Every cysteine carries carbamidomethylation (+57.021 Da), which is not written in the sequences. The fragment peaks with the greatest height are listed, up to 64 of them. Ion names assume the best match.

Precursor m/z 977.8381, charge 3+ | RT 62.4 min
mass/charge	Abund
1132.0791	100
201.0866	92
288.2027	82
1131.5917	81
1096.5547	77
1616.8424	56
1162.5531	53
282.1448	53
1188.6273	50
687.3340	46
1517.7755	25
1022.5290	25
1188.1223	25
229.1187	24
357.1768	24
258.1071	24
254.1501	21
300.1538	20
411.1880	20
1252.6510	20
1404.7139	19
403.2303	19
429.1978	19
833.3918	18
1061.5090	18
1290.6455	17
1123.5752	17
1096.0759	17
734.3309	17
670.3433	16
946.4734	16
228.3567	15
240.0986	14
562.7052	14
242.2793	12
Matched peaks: [(201.0866, "b(2)"), (288.2027, "y(2)"), (1131.5917, "y(20)++"), (1616.8424, "y(14)"), (1162.5531, "y(10)"), (282.1448, "b(3)-H2O"), (1188.6273, "y(21)++ M+1"), (1517.7755, "y(13)"), (1022.5290, "y(18)++"), (1188.1223, "y(21)++"), (229.1187, "internal-VE"), (357.1768, "internal-VEQ"), (258.1071, "internal-EQ"), (300.1538, "b(3)"), (411.1880, "b(4)-H2O"), (1404.7139, "y(12)"), (403.2303, "y(3)"), (429.1978, "b(4)"), (833.3918, "y(7)"), (1061.5090, "y(9)"), (1290.6455, "y(11)"), (1096.0759, "y(19)++"), (734.3309, "y(6)"), (670.3433, "b(6)"), (946.4734, "y(8)"), (240.0986, "internal-EQ-H2O")]
Proposed peptides:
1) EAVEQIAFADQIVLNKTDLVSEDDLR (99%)
PTMs: none | Molecular formula: C127H207N33O46 | Cleavages seen: 18 of 25 | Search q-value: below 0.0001 | Source protein: Low-affinity zinc transport protein (CCNA_00323, A0A0H3C3B1) | Residues: 147-172 | Order taken from the database: E1-A2, A9-I12, S21-D23, L25-R26

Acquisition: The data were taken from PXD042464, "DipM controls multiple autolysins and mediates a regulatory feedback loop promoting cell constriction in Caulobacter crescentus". Origin (species): Caulobacter vibrioides. Sample details: strain: NA1000 derivative; material: cells; extract: anti-FLAG co-immunoprecipitation after formaldehyde crosslinking. The digesting enzyme was trypsin. Peptides were fragmented with HCD and the spectra were recorded on Q Exactive Plus.